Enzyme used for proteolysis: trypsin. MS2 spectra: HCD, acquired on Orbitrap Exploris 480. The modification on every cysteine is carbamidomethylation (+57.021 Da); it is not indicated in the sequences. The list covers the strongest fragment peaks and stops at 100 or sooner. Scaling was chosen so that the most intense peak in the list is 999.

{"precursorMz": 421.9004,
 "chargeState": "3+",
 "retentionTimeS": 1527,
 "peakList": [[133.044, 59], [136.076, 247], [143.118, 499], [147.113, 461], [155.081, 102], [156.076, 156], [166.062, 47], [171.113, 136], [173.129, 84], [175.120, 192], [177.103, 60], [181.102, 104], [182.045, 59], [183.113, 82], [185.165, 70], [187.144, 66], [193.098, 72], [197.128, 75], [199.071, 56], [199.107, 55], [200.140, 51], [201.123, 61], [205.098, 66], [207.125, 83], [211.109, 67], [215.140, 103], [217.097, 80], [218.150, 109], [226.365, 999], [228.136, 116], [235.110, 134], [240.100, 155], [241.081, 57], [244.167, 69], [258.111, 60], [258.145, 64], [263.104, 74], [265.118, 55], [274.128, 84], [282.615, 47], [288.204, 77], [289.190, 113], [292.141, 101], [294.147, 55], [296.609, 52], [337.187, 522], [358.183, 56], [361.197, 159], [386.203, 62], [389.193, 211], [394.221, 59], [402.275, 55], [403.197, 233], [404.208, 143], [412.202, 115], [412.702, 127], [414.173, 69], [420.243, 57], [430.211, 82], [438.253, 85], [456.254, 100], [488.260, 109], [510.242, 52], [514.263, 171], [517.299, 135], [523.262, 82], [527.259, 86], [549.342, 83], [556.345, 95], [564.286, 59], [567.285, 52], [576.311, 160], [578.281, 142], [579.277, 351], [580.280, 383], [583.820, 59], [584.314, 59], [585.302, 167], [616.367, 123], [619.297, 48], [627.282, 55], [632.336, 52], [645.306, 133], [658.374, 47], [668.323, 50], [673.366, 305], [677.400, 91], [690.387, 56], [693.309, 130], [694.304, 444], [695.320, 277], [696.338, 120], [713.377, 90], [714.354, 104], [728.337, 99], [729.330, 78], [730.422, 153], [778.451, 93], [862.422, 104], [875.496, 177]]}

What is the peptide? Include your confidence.
PGPHPTQFLAAK
Assignment confidence: 99%

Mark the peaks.
  147.113 y1
  155.081 b2
  200.140 y2-H2O
  201.123 y2-NH3
  218.150 y2
  289.190 y3
  294.147 b6++
  358.183 b7++
  361.197 a4
  389.193 b4
  402.275 y4
  438.253 y8++
  488.260 b9++
  549.342 y5
  583.820 y11++
  677.400 y6
  778.451 y7
  862.422 b8
  875.496 y8

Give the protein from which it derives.
Mitogen-activated protein kinase kinase kinase 21 (MAP3K21, Q5TCX8), residues 978 to 989.